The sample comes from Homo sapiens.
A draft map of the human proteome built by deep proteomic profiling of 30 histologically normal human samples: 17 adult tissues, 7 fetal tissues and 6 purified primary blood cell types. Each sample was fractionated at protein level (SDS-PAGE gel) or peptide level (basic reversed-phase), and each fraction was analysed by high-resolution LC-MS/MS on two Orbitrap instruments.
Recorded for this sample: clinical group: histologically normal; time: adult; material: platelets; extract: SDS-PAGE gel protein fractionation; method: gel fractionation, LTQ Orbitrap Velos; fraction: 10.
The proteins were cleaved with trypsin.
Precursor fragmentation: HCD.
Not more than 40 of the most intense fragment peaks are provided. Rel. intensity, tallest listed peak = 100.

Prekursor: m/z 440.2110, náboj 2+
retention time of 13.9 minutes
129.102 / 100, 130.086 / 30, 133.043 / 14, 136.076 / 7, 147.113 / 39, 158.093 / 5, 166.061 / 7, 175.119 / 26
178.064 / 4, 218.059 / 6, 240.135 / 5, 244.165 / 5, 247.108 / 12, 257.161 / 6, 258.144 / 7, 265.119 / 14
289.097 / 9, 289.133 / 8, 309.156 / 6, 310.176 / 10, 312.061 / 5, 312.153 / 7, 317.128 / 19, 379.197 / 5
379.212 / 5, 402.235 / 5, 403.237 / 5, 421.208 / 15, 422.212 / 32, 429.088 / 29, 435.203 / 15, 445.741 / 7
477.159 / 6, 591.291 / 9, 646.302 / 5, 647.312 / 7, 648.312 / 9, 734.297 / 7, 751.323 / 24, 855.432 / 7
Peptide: KC(cam)GVC(cam)QK
Estimated probability: 98%
Could also be: none
Modified residues: carbamidomethylation on C2 and carbamidomethylation on C5 | Calculated monoisotopic mass: 878.4102 Da | Share of listed intensity explained: 52% | Backbone bonds with an ion: 4 of 6 | Neutral mass: 878.407 Da
Peaks accounted for: 147.113 [y1 +K], 435.203 [y3 +C(cam)Q], 591.291 [y5 +GV], 751.323 [y6 +C(cam)], 289.133 [b2 +KC(cam)], 129.102 [y1-H2O], 130.086 [y1-NH3], 257.161 [y2-H2O], 258.144 [y2-NH3], 734.297 [y6-NH3], 317.128 [internal C(cam)GV], 477.159 [internal C(cam)GVC(cam)], 133.043 [Imm-C(cam)]